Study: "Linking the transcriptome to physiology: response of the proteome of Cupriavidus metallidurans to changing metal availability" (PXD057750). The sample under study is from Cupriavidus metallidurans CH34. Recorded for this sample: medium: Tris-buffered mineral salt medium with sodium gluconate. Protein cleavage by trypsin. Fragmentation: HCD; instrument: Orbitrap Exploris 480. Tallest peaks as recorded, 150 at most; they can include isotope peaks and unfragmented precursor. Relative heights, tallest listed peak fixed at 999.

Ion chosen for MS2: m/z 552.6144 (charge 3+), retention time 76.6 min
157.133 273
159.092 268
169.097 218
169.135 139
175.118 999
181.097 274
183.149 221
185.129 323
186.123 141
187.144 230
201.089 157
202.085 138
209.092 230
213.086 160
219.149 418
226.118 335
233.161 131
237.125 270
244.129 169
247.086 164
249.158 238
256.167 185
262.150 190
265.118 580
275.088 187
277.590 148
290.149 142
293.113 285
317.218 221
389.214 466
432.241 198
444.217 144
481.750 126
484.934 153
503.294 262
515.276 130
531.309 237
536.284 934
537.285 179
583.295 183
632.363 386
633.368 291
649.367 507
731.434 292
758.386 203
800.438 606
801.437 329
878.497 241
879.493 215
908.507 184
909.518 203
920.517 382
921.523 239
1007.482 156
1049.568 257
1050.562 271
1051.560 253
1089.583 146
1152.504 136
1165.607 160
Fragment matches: 175.118 (y1+), 290.149 (y2+), 389.214 (y3+), 536.284 (y4+), 649.367 (y5+), 920.517 (y8+), 1049.568 (y9+), 293.113 (b2+), 1007.482 (b9+), 265.118 (a2+), 537.285 (y4+ iso1), 921.523 (y8+ iso1), 1050.562 (y9+ iso1), 1051.560 (y9+ iso2)
Call: YEADKETGLLFVDR (99%)
Error: +0.7 ppm | Matched intensity: 36%